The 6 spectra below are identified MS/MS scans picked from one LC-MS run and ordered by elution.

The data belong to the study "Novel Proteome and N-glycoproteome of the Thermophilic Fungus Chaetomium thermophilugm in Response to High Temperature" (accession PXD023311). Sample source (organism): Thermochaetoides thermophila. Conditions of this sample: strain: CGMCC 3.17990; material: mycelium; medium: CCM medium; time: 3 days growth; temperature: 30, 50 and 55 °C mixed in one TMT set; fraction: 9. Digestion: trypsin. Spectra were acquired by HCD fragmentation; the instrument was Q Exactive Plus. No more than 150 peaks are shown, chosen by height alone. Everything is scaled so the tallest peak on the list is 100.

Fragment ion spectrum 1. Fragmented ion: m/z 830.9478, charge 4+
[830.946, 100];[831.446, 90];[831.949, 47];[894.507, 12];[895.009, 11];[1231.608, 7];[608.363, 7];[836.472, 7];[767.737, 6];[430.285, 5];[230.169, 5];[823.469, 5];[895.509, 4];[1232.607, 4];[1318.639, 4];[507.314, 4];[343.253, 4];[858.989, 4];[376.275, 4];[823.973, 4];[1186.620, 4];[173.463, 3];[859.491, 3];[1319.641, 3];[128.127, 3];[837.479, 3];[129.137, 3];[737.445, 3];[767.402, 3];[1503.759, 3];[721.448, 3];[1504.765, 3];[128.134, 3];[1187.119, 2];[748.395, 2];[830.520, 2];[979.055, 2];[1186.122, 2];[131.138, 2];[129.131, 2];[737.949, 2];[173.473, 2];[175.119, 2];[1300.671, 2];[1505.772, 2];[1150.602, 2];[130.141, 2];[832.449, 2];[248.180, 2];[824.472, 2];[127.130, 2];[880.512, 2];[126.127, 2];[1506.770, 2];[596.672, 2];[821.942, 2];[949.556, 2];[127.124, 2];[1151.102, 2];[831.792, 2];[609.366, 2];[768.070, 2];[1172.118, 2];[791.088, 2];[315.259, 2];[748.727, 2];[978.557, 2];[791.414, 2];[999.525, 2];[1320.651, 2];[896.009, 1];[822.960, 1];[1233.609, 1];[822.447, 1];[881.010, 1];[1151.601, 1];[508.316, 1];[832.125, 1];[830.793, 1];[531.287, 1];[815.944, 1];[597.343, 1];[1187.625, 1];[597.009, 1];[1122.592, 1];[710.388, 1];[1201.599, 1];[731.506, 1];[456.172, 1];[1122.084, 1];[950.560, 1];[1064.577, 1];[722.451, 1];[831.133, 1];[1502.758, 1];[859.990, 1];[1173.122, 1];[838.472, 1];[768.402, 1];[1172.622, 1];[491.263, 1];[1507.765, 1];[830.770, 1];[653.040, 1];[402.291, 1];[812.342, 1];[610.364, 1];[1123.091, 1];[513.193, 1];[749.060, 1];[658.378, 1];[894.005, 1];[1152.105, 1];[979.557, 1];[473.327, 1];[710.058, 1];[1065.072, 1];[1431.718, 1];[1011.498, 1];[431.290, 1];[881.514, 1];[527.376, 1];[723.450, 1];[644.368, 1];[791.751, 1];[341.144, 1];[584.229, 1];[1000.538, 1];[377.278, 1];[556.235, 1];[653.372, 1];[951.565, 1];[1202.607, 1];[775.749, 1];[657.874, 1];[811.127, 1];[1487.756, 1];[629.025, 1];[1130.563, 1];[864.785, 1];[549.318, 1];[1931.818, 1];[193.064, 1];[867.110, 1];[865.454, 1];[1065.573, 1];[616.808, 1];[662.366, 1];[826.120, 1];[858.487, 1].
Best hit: (tmt)-VK(tmt)K(tmt)EEGDGDAAPAGDDGAIDLTMK(tmt) isolated at M+1 - 0.99
Peak identities:
  376.275 y1
  507.314 y2
  608.363 y3
  721.448 y4
  836.472 y5
  949.556 y6
  737.445 b7++
  823.469 b9++
  549.318 b9+++
  858.989 b10++
  894.507 b11++
  596.672 b11+++
  629.025 b12+++
  978.557 b13++
  1064.577 b15++
  710.058 b15+++
  1122.084 b16++
  748.395 b16+++
  1150.602 b17++
  767.402 b17+++
  1186.122 b18++
  791.088 b18+++
  867.110 b20+++
  1487.756 y23-NH3++
  341.144 internal PAGD
  456.172 internal PAGDD
  513.193 internal PAGDDG
  230.169 whole tag
  126.127 reporter
  127.124 reporter
  127.130 reporter
  128.127 reporter
  128.134 reporter
  129.131 reporter
  129.137 reporter
  130.141 reporter
  131.138 reporter
  377.278 y1 isotope
  508.316 y2 isotope
  597.009 b11+++ isotope
  597.343 b11+++ 2nd isotope
  609.366 y3 isotope
  610.364 y3 2nd isotope
  710.388 b15+++ isotope
  722.451 y4 isotope
  723.450 y4 2nd isotope
  737.949 b7++ isotope
  748.727 b16+++ isotope
  749.060 b16+++ 2nd isotope
  767.737 b17+++ isotope
  768.070 b17+++ 2nd isotope
  768.402 b17+++ 3rd isotope
  823.973 b9++ isotope
  824.472 b9++ 2nd isotope
  837.479 y5 isotope
  859.491 b10++ isotope
  859.990 b10++ 2nd isotope
  895.009 b11++ isotope
  895.509 b11++ 2nd isotope
  896.009 b11++ 3rd isotope
  950.560 y6 isotope
  951.565 y6 2nd isotope
  979.055 b13++ isotope
  979.557 b13++ 2nd isotope
  1065.072 b15++ isotope
  1065.573 b15++ 2nd isotope
  1122.592 b16++ isotope
  1123.091 b16++ 2nd isotope
  1151.102 b17++ isotope
  1151.601 b17++ 2nd isotope
  1152.105 b17++ 3rd isotope
  1186.620 b18++ isotope
  1187.119 b18++ 2nd isotope
  1187.625 b18++ 3rd isotope

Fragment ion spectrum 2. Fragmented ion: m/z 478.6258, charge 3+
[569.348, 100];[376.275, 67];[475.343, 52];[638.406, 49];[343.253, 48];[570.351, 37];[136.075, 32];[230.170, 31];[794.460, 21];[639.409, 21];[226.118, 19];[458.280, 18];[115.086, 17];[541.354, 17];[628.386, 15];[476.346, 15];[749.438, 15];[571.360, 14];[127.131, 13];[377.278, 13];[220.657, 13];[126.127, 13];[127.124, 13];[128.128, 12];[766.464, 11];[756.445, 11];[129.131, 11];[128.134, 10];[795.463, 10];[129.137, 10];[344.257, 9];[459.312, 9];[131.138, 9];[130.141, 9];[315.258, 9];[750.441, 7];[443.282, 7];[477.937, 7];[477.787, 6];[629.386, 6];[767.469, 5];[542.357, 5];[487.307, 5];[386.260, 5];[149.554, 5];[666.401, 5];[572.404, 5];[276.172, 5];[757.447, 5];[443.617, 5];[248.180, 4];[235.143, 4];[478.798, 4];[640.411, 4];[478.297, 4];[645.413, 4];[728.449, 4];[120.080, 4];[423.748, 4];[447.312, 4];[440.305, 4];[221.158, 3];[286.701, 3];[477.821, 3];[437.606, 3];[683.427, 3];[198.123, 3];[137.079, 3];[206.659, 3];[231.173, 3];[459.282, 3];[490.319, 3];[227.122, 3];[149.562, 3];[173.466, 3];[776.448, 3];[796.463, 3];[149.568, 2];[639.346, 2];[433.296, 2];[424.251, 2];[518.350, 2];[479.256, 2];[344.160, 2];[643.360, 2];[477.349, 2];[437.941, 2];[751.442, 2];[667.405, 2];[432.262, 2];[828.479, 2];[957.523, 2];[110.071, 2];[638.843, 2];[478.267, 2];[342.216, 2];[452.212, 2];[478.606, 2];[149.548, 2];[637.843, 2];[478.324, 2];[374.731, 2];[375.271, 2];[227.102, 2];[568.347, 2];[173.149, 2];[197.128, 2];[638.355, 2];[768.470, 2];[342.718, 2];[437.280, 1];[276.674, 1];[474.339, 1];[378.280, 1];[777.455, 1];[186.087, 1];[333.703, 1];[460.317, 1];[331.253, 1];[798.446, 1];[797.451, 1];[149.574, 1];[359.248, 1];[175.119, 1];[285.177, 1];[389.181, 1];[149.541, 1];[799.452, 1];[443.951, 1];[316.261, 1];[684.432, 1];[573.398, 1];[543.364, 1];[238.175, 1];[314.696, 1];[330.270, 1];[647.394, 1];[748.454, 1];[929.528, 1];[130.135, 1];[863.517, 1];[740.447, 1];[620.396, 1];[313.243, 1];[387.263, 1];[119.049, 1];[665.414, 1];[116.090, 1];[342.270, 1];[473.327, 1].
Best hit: (tmt)-LPEPQYVK(tmt) isolated at M+2 - 0.99
Peak identities:
  376.275 y1
  475.343 y2
  238.175 y2++
  638.406 y3
  766.464 y4
  863.517 y5
  432.262 y5++
  343.253 b1
  440.305 b2
  569.348 b3
  666.401 b4
  794.460 b5
  957.523 b6
  359.248 y1-NH3
  620.396 y3-H2O
  748.454 y4-H2O
  749.438 y4-NH3
  423.748 y5-NH3++
  776.448 b5-H2O
  315.258 a1
  541.354 a3
  929.528 a6
  198.123 internal PQ-CO
  226.118 internal PQ
  227.102 internal PE
  389.181 internal PQY
  452.212 internal PEPQ
  136.075 Y immonium
  230.170 whole tag
  126.127 reporter
  127.124 reporter
  127.131 reporter
  128.128 reporter
  128.134 reporter
  129.131 reporter
  129.137 reporter
  130.135 reporter
  130.141 reporter
  131.138 reporter
  137.079 Y immonium isotope
  227.122 internal PQ isotope
  231.173 whole tag isotope
  316.261 a1 isotope
  344.257 b1 isotope
  377.278 y1 isotope
  378.280 y1 2nd isotope
  424.251 y5-NH3++ isotope
  476.346 y2 isotope
  477.349 y2 2nd isotope
  542.357 a3 isotope
  543.364 a3 2nd isotope
  570.351 b3 isotope
  571.360 b3 2nd isotope
  639.409 y3 isotope
  640.411 y3 2nd isotope
  667.405 b4 isotope
  750.441 y4-NH3 isotope
  751.442 y4-NH3 2nd isotope
  767.469 y4 isotope
  768.470 y4 2nd isotope
  777.455 b5-H2O isotope
  795.463 b5 isotope
  796.463 b5 2nd isotope

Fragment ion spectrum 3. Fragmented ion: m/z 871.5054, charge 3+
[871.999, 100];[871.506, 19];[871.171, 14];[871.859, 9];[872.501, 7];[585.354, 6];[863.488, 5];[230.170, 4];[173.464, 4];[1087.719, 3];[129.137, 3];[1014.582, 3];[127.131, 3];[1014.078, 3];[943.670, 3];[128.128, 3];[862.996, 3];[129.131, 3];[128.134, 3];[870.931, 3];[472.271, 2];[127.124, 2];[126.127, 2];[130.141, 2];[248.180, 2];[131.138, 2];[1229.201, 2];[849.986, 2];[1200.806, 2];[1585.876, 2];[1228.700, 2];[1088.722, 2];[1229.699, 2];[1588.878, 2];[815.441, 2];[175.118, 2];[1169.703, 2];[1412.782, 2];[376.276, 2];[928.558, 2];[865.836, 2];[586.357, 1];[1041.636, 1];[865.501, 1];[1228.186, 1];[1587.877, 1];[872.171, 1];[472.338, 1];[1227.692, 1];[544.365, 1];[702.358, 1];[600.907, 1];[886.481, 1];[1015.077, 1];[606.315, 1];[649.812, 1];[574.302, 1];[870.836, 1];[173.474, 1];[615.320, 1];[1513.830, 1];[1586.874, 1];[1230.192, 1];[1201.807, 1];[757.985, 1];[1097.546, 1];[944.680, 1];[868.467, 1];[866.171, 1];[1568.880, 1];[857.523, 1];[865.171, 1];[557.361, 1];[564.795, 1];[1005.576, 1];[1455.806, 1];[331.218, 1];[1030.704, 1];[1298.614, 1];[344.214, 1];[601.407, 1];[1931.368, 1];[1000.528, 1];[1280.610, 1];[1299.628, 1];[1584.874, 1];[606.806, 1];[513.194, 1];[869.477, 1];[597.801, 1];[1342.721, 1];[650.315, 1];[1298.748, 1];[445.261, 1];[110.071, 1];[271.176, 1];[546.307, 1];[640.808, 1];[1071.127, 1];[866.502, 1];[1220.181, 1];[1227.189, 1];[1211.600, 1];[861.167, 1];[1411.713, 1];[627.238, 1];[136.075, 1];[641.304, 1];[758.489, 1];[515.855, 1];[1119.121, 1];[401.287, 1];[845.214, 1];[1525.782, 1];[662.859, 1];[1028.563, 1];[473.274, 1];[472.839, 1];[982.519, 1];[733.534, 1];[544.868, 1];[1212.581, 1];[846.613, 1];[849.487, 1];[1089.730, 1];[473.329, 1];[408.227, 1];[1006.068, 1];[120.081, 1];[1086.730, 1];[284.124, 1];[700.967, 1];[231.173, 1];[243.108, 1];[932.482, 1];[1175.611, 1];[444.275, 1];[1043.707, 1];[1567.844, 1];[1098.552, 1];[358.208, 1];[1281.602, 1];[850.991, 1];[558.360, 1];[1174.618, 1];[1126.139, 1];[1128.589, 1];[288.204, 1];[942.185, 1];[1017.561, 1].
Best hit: (tmt)-NQLPGENDNSIIGSPLK(tmt)K(tmt) isolated at M+1 - 0.99
Peak identities:
  376.276 y1
  733.534 y2
  846.613 y3
  943.670 y4
  472.338 y4++
  1030.704 y5
  515.855 y5++
  1087.719 y6
  544.365 y6++
  1200.806 y7
  600.907 y7++
  700.967 y9++
  757.985 y10++
  1014.078 y15++
  344.214 b1
  472.271 b2
  585.354 b3
  868.467 b6
  982.519 b7
  1097.546 b8
  1211.600 b9
  1298.614 b10
  1411.713 b11
  1005.576 y15-NH3++
  1126.139 y17-NH3++
  1280.610 b10-H2O
  444.275 a2
  557.361 a3
  865.171 prec-H2O+++
  865.501 prec-NH3+++
  871.171 prec+++
  284.124 internal PGE
  513.194 internal PGEND
  627.238 internal PGENDN
  230.170 whole tag
  126.127 reporter
  127.124 reporter
  127.131 reporter
  128.128 reporter
  128.134 reporter
  129.131 reporter
  129.137 reporter
  130.141 reporter
  131.138 reporter
  231.173 whole tag isotope
  472.839 y4++ isotope
  473.274 b2 isotope
  544.868 y6++ isotope
  558.360 a3 isotope
  586.357 b3 isotope
  601.407 y7++ isotope
  758.489 y10++ isotope
  865.836 prec-NH3+++ isotope
  866.171 prec-NH3+++ 2nd isotope
  866.502 prec-NH3+++ 3rd isotope
  869.477 b6 isotope
  871.506 prec+++ isotope
  944.680 y4 isotope
  1014.582 y15++ isotope
  1015.077 y15++ 2nd isotope
  1088.722 y6 isotope
  1089.730 y6 2nd isotope
  1098.552 b8 isotope
  1201.807 y7 isotope
  1299.628 b10 isotope

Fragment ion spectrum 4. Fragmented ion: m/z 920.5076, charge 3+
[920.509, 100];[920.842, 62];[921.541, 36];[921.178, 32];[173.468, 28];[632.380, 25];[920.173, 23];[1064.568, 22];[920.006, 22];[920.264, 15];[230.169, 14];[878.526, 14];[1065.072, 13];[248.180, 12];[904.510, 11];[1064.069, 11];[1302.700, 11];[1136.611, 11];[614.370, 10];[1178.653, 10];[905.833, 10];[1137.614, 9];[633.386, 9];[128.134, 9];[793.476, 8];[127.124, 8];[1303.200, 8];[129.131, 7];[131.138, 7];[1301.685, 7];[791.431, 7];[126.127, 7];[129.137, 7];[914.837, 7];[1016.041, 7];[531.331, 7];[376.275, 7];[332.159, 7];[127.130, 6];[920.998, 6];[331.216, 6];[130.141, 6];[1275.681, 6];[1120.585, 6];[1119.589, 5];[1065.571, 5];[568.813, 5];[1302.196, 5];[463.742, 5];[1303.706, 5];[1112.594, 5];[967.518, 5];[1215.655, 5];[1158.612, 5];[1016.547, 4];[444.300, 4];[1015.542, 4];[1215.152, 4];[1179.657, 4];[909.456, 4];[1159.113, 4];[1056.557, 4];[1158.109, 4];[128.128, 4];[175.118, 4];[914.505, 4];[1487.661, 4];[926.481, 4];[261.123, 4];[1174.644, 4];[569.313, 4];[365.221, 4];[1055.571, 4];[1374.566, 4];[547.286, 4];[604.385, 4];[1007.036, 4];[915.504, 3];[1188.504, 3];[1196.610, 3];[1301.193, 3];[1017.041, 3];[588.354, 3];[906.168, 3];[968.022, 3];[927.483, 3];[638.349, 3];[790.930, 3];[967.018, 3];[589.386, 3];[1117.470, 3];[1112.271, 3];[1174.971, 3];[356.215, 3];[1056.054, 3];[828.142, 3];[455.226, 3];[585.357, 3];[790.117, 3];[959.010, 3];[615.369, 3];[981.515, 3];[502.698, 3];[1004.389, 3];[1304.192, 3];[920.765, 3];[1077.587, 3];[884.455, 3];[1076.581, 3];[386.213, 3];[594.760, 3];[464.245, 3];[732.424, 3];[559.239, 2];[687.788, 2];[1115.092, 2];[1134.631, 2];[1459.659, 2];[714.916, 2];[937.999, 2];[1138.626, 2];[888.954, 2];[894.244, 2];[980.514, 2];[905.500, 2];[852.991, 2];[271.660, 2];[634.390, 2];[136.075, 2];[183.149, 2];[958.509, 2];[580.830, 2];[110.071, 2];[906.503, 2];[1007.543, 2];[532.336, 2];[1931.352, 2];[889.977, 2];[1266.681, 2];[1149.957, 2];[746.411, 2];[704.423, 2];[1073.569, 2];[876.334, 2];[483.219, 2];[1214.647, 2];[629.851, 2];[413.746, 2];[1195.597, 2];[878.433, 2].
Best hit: (tmt)-TISTPPPPGTPYALPIPGTERPNR isolated at M+1 - 0.99
Peak identities:
  175.118 y1
  386.213 y3
  271.660 y4++
  926.481 y8
  463.742 y8++
  1136.611 y10
  568.813 y10++
  790.930 y14++
  967.018 y18++
  1015.542 y19++
  1064.069 y20++
  1158.109 y22++
  1214.647 y23++
  331.216 b1
  444.300 b2
  531.331 b3
  632.380 b4
  1178.653 b10
  909.456 y8-NH3
  455.226 y8-NH3++
  1119.589 y10-NH3
  958.509 y18-NH3++
  1007.036 y19-NH3++
  614.370 b4-H2O
  604.385 a4
  914.505 prec-NH3+++
  920.173 prec+++
  332.159 internal PYA
  547.286 internal PPPPGT
  136.075 Y immonium
  230.169 whole tag
  126.127 reporter
  127.124 reporter
  127.130 reporter
  128.128 reporter
  128.134 reporter
  129.131 reporter
  129.137 reporter
  130.141 reporter
  131.138 reporter
  464.245 y8++ isotope
  532.336 b3 isotope
  569.313 y10++ isotope
  615.369 b4-H2O isotope
  633.386 b4 isotope
  634.390 b4 2nd isotope
  791.431 y14++ isotope
  914.837 prec-NH3+++ isotope
  920.509 prec+++ isotope
  920.842 prec+++ 2nd isotope
  921.178 prec+++ 3rd isotope
  927.483 y8 isotope
  959.010 y18-NH3++ isotope
  967.518 y18++ isotope
  968.022 y18++ 2nd isotope
  1007.543 y19-NH3++ isotope
  1016.041 y19++ isotope
  1016.547 y19++ 2nd isotope
  1017.041 y19++ 3rd isotope
  1064.568 y20++ isotope
  1065.072 y20++ 2nd isotope
  1065.571 y20++ 3rd isotope
  1120.585 y10-NH3 isotope
  1137.614 y10 isotope
  1138.626 y10 2nd isotope
  1158.612 y22++ isotope
  1159.113 y22++ 2nd isotope
  1179.657 b10 isotope
  1215.152 y23++ isotope
  1215.655 y23++ 2nd isotope

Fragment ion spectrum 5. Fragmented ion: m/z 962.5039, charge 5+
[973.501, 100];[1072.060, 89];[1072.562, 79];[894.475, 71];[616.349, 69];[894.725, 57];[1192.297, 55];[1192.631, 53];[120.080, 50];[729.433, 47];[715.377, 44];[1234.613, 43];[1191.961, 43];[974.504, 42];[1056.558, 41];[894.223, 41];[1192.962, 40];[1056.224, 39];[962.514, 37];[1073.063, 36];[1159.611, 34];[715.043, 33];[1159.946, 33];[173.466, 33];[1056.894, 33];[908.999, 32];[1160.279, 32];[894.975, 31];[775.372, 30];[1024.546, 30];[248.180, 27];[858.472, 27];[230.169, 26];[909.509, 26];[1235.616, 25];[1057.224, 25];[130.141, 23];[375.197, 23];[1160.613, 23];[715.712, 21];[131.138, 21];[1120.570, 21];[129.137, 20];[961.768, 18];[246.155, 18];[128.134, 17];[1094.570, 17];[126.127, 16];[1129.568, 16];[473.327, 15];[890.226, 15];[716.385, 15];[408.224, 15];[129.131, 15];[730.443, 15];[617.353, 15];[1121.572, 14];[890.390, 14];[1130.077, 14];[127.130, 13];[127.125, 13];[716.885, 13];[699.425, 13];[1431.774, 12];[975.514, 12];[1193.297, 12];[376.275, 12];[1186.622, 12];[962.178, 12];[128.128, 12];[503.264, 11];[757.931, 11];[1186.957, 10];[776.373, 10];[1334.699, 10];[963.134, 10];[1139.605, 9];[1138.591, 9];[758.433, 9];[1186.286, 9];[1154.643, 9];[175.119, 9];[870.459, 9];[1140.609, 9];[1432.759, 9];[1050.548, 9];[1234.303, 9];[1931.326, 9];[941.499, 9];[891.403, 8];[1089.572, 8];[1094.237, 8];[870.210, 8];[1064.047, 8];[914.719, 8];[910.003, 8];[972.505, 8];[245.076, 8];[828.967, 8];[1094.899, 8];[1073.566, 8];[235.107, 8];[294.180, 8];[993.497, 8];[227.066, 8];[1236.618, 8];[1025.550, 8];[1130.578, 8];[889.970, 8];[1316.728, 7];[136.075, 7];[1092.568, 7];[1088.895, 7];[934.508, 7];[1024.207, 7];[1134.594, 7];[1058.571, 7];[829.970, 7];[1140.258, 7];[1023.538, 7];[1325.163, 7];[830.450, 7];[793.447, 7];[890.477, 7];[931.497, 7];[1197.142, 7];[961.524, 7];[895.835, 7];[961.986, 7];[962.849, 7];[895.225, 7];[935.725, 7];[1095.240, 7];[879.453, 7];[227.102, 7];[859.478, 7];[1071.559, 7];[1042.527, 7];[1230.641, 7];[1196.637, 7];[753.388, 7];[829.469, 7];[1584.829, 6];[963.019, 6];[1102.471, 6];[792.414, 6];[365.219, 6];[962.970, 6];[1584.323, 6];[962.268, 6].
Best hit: (tmt)-EGSLLEDFNPPVNPPK(tmt)EIDDPNDK(tmt)K(tmt)PDDWVDEAR isolated at M+1 - 0.90; alternatively (tmt)-EGSLLEDFNPPVN(deam)PPK(tmt)EIDDPNDK(tmt)K(tmt)PDDWVDEAR - 0.10
Peak identities (best match):
  175.119 y1
  246.155 y2
  375.197 y3
  775.372 y6
  890.390 y7
  1102.471 y9
  908.999 y11++
  1023.538 y13++
  1072.060 y14++
  715.043 y14+++
  1129.568 y15++
  753.388 y15+++
  1056.224 y21+++
  1094.237 y22+++
  1159.611 y24+++
  1191.961 y25+++
  503.264 b3
  616.349 b4
  729.433 b5
  858.472 b6
  973.501 b7
  1120.570 b8
  1234.613 b9
  1092.568 a8
  227.066 internal ED-H2O
  245.076 internal ED
  294.180 internal PPV
  408.224 internal NPPV
  120.080 F immonium
  230.169 whole tag
  126.127 reporter
  127.125 reporter
  127.130 reporter
  128.128 reporter
  128.134 reporter
  129.131 reporter
  129.137 reporter
  130.141 reporter
  131.138 reporter
  617.353 b4 isotope
  715.377 y14+++ isotope
  715.712 y14+++ 2nd isotope
  730.443 b5 isotope
  776.373 y6 isotope
  859.478 b6 isotope
  909.509 y11++ isotope
  910.003 y11++ 2nd isotope
  974.504 b7 isotope
  975.514 b7 2nd isotope
  1056.558 y21+++ isotope
  1056.894 y21+++ 2nd isotope
  1057.224 y21+++ 3rd isotope
  1072.562 y14++ isotope
  1073.063 y14++ 2nd isotope
  1073.566 y14++ 3rd isotope
  1094.570 y22+++ isotope
  1094.899 y22+++ 2nd isotope
  1095.240 y22+++ 3rd isotope
  1121.572 b8 isotope
  1130.077 y15++ isotope
  1130.578 y15++ 2nd isotope
  1159.946 y24+++ isotope
  1160.279 y24+++ 2nd isotope
  1160.613 y24+++ 3rd isotope
  1192.297 y25+++ isotope
  1192.631 y25+++ 2nd isotope
  1192.962 y25+++ 3rd isotope
  1235.616 b9 isotope
  1236.618 b9 2nd isotope

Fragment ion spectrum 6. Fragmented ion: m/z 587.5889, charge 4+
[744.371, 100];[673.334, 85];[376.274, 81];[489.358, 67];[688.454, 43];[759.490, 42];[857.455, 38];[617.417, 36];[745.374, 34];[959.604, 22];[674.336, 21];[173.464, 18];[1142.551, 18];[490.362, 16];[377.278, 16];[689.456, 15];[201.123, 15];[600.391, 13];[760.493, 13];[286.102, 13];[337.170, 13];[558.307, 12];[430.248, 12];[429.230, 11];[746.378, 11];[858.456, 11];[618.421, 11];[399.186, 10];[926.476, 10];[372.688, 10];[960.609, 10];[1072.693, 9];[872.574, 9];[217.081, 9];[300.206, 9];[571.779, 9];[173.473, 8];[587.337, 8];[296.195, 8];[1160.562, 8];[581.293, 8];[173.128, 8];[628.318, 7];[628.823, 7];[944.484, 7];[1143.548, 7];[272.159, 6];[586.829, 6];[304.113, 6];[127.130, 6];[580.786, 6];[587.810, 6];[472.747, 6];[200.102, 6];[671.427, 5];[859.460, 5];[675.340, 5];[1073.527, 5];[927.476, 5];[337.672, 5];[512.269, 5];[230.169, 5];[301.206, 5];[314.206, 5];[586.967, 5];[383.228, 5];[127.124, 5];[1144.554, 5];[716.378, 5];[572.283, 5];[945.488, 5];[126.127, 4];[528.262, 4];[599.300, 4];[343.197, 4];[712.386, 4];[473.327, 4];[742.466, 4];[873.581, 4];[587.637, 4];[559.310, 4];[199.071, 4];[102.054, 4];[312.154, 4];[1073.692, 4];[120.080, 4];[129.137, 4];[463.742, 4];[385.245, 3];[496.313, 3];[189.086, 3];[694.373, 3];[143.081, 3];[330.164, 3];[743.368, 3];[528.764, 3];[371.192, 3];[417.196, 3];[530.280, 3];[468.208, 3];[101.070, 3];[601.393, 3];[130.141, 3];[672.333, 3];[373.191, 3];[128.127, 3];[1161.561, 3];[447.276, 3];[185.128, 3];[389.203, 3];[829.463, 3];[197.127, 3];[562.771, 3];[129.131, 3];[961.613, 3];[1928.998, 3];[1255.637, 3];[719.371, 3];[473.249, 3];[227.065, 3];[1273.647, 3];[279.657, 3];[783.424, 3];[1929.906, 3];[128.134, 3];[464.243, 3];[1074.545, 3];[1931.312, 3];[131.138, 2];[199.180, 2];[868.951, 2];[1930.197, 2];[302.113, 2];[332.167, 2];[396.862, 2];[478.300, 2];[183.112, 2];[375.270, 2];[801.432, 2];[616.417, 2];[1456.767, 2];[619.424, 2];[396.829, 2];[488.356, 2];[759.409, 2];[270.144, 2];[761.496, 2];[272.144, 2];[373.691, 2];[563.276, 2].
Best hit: (tmt)-AEQDALSESILSLAAQLK(tmt) isolated at M+2 - 0.99
Peak identities:
  376.274 y1
  489.358 y2
  617.417 y3
  688.454 y4
  759.490 y5
  872.574 y6
  959.604 y7
  1072.693 y8
  430.248 b2
  558.307 b3
  673.334 b4
  744.371 b5
  857.455 b6
  944.484 b7
  1073.527 b8
  1160.562 b9
  1273.647 b10
  600.391 y3-NH3
  671.427 y4-NH3
  742.466 y5-NH3
  926.476 b7-H2O
  1142.551 b9-H2O
  1255.637 b10-H2O
  716.378 a5
  829.463 a6
  143.081 internal AA
  173.128 internal LS-CO
  183.112 internal LS-H2O
  185.128 internal AL
  189.086 internal SE-CO
  199.071 internal SE-H2O
  200.102 internal AQ
  201.123 internal LS
  217.081 internal SE
  272.159 internal ALS
  286.102 internal SES-H2O
  296.195 internal SIL-H2O
  304.113 internal SES
  312.154 internal LSE-H2O
  314.206 internal SIL
  330.164 internal LSE
  343.197 internal SLAA
  385.245 internal LSLA
  417.196 internal LSES
  101.070 Q immonium
  102.054 E immonium
  230.169 whole tag
  126.127 reporter
  127.124 reporter
  127.130 reporter
  128.127 reporter
  128.134 reporter
  129.131 reporter
  129.137 reporter
  130.141 reporter
  131.138 reporter
  377.278 y1 isotope
  490.362 y2 isotope
  559.310 b3 isotope
  601.393 y3-NH3 isotope
  618.421 y3 isotope
  619.424 y3 2nd isotope
  674.336 b4 isotope
  675.340 b4 2nd isotope
  689.456 y4 isotope
  745.374 b5 isotope
  746.378 b5 2nd isotope
  760.493 y5 isotope
  761.496 y5 2nd isotope
  858.456 b6 isotope
  859.460 b6 2nd isotope
  873.581 y6 isotope
  927.476 b7-H2O isotope
  945.488 b7 isotope
  960.609 y7 isotope
  961.613 y7 2nd isotope
  1073.692 y8 isotope
  1143.548 b9-H2O isotope
  1144.554 b9-H2O 2nd isotope
  1161.561 b9 isotope